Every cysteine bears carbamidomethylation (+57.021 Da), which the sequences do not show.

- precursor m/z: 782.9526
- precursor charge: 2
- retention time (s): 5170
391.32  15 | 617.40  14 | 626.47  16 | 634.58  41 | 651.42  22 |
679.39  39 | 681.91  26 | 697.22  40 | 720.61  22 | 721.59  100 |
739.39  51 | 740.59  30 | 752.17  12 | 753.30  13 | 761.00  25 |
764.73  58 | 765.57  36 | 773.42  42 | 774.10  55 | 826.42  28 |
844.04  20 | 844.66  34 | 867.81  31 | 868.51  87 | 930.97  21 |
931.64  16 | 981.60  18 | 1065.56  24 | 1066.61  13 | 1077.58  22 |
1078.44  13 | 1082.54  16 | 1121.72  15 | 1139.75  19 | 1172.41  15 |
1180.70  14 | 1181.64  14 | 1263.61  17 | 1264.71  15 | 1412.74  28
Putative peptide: ALQLGTLFSPAEALK(+6) (confidence 99%)
Molecular formula: C66[13C]6H119N17O21
Calculated monoisotopic mass: 1563.8968 Da
Matched intensity: 52%
Bond coverage: 6 of 14
Protein's organism: Mus musculus
Identified fragments: y_6-NH3 617.40, y_6 634.58, b_7-H2O 679.39, b_7 697.22, y_7 721.59, parent-H2O++ 774.10, b_8-H2O 826.42, b_8 844.66, y_8 868.51, b_9 931.64, y_9 981.60, y_10-NH3 1065.56, y_10-NH3 M+1 1066.61, y_10 or b_11-NH3 1082.54, y_11-H2O 1121.72, y_11 1139.75, b_14 1412.74

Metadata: Source organism: Mus musculus. The sample: strain: TtT/GF; material: cultured cells; silac mix: vehicle (light) and TGFβ (heavy); fraction: fraction 10. Digested with trypsin. Recorded on LTQ Orbitrap. Expect fragment mass errors of up to 0.5 m/z.